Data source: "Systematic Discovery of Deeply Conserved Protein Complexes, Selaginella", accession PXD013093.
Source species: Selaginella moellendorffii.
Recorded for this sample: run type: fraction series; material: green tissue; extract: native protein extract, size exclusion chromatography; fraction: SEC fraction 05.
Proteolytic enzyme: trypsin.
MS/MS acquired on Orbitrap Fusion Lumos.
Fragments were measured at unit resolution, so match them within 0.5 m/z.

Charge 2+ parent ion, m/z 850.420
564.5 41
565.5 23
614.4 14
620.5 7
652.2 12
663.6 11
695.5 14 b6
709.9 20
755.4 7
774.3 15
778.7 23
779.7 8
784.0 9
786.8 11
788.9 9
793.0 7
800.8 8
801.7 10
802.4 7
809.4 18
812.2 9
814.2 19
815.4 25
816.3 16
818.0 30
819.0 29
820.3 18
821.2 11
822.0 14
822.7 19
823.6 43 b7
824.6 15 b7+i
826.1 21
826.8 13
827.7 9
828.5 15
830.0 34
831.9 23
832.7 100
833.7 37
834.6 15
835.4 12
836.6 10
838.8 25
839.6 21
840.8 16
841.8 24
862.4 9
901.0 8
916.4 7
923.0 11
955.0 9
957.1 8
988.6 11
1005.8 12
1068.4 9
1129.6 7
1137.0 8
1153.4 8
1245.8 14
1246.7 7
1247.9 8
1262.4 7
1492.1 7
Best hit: AHLMEIQVN(+0.98)GGTTAEK, probability 0.35
Precursor neutral mass: 1698.825 Da